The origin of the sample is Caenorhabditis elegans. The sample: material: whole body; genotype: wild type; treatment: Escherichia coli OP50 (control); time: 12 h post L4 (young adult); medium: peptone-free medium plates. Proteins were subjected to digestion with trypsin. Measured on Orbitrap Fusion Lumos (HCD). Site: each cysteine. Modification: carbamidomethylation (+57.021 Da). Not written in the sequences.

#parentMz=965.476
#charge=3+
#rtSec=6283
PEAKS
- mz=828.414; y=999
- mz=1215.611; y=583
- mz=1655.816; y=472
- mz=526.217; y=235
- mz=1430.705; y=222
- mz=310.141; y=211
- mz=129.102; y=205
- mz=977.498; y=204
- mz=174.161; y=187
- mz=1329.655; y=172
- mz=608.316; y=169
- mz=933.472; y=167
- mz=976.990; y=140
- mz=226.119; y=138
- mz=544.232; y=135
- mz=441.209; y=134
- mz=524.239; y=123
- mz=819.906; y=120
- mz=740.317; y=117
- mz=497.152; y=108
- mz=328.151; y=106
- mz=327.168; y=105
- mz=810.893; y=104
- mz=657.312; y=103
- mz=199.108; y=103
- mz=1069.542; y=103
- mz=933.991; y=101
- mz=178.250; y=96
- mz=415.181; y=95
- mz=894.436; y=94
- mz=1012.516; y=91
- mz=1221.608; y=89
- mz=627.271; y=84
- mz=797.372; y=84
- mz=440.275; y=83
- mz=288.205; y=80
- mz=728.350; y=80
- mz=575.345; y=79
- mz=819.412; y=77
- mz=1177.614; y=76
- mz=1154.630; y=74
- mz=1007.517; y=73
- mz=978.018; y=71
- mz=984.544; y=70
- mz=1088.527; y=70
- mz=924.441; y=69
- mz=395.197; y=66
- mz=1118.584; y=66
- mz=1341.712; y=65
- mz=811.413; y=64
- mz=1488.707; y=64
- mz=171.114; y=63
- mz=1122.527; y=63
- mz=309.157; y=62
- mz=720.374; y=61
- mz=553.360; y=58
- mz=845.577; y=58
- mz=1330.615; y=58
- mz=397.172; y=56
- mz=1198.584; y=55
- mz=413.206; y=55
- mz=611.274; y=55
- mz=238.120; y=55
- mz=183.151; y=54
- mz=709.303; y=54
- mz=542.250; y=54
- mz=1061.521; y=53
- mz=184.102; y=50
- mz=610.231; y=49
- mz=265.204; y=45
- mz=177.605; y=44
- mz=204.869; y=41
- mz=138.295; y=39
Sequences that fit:
1. (+42.01)-ATPTESELASPIPQTNPGSYEELHRK, probable, 90%
Elemental formula: C125H196N34O45
Calculated monoisotopic mass: 2893.4094 Da
Intensity explained: 65%
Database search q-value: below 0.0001
Protein match: Mitochondrial import receptor subunit TOM40 homolog (tomm-40, Q18090)
Position in protein: 2-27
Precursor neutral mass: 2893.406 Da
Stretches of unproven order: A1-T4, S6-L8, P11-I12, P13-Q14, P17-G18, S19-E22, H24-K26
Marked peaks: 129.102 (y1-H2O), 171.114 (int TP-CO), 199.108 (int TP), 226.119 (int PQ), 309.157 (int PQT-H2O), 310.141 (int PTE-H2O), 327.168 (int PQT), 328.151 (int PTE), 395.197 (b4-H2O), 413.206 (b4), 415.181 (int PTES), 440.275 (y3), 441.209 (int PQTN), 524.239 (b5-H2O), 542.250 (b5), 553.360 (y4), 608.316 (y10^2+), 611.274 (b6-H2O), 657.312 (int PTESEL), 740.317 (b7-H2O), 819.412 (y14-H2O^2+), 819.906 (y14-NH3^2+), 828.414 (y14^2+), 924.441 (b9-H2O), 933.472 (y16^2+), 976.990 (y17^2+), 977.498 (y17^2+ iso1), 1012.516 (y18^2+), 1061.521 (y8), 1198.584 (y10-NH3), 1215.611 (y10), 1221.608 (b12-H2O), 1329.655 (y11), 1430.705 (y12), 1655.816 (y14)